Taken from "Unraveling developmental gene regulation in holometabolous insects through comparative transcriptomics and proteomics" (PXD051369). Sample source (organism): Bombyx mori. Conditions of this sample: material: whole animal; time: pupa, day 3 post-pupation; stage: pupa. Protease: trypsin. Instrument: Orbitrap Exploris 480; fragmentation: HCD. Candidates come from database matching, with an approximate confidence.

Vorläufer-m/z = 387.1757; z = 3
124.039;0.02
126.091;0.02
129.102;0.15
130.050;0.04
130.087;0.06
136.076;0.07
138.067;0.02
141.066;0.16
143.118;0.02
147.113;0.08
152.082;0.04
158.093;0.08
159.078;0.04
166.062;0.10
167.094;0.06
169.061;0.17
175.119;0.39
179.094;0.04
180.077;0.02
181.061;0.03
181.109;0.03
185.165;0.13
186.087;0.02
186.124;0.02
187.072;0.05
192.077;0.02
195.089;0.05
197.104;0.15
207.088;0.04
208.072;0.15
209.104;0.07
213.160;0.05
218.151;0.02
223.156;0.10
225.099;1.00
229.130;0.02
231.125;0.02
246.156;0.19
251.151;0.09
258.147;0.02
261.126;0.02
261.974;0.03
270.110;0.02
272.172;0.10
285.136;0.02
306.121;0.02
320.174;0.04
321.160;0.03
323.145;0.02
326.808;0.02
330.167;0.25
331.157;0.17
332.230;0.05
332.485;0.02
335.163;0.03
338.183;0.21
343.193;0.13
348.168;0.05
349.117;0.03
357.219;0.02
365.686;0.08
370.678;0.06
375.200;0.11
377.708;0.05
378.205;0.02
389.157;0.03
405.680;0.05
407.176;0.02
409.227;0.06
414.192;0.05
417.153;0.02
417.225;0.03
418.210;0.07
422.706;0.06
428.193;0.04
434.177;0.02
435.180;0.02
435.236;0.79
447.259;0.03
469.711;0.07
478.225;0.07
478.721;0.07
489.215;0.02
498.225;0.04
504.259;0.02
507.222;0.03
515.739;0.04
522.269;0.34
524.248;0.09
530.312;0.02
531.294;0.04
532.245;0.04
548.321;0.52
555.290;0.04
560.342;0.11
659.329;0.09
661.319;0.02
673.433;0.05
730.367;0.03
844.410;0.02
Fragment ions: 158.093 = y1-NH3; 159.078 = a2; 169.061 = b2-H2O; 175.119 = y1; 187.072 = b2; 229.130 = y2-NH3; 246.156 = y2; 321.160 = y5-H2O++; 323.145 = int NAH; 330.167 = y5++; 365.686 = y6++; 375.200 = y3; 414.192 = y7-NH3++; 422.706 = y7++; 478.225 = y8-H2O++; 478.721 = y8-NH3++; 504.259 = y4-H2O; 507.222 = y9-NH3++; 515.739 = y9++; 522.269 = y4; 659.329 = y5; 730.367 = y6; 844.410 = y7
Proposed peptide: EGENAHFEAR (0.99)
Chemical formula: C48H70N16O18; Precursor error: -0.1 ppm; Explained intensity: 26%; Bonds covered: 9 of 9; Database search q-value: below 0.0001; Protein: KETTIN (Bmkettin, Q8T103); Residues: 3436-3445; Neutral mass: 1158.505 Da; Residues whose order the peaks leave open: none